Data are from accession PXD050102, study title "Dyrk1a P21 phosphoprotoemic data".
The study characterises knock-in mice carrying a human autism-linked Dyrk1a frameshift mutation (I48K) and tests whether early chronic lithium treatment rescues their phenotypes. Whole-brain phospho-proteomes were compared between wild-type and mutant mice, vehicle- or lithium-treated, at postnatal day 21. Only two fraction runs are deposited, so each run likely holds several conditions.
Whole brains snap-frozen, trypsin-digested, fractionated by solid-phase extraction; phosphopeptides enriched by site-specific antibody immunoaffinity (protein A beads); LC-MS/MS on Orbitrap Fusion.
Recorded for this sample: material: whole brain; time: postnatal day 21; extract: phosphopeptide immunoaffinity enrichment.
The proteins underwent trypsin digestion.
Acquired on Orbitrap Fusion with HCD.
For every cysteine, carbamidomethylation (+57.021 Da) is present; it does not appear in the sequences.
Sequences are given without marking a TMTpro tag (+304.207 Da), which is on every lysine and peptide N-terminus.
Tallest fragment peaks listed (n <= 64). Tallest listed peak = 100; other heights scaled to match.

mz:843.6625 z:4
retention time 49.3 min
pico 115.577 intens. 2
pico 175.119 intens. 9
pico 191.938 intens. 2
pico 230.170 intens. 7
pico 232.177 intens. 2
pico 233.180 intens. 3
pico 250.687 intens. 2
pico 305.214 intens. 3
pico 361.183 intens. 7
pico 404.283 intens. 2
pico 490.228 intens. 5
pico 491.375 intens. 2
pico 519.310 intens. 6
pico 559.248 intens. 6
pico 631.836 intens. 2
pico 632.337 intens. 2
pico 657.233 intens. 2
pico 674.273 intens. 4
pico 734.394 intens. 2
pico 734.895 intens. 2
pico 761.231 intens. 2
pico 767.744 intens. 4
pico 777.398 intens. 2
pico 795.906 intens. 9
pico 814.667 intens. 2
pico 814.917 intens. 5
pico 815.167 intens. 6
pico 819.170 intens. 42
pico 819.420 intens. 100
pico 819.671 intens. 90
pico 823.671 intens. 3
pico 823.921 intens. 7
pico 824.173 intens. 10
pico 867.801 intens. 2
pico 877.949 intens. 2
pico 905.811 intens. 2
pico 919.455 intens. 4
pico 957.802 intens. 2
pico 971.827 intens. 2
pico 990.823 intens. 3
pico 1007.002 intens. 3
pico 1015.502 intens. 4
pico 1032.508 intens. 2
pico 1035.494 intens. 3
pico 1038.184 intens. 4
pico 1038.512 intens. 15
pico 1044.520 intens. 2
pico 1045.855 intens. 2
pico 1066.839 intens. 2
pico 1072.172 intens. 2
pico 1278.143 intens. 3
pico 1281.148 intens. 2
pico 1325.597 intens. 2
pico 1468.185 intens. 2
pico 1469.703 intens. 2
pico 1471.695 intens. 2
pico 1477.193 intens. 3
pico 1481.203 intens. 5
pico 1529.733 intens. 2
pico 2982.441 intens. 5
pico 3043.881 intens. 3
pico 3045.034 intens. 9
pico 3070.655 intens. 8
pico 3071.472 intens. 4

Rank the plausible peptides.
VDEEEEKTDAQEGKVDS[+79.9663]EGER [99%]

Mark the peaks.
y1 at 175.119; whole tag at 305.214; y3 at 361.183; b1 at 404.283; y4 at 490.228; b2 at 519.310; y5-H3PO4 at 559.248; y9-H3PO4²⁺ at 631.836; y9-H3PO4²⁺ M+1 at 632.337; y5 at 657.233; y6-H3PO4 at 674.273; b7²⁺ at 734.394; b7²⁺ M+1 at 734.895; b4 at 777.398; y12-H3PO4²⁺ at 795.906; prec-H3PO4⁴⁺ at 819.170; prec-H3PO4⁴⁺ M+1 at 819.420; prec-H3PO4⁴⁺ M+2 at 819.671; b10²⁺ at 877.949; b16³⁺ at 905.811; b6 at 1035.494

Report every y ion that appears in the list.
y1, y3, y4 and y5.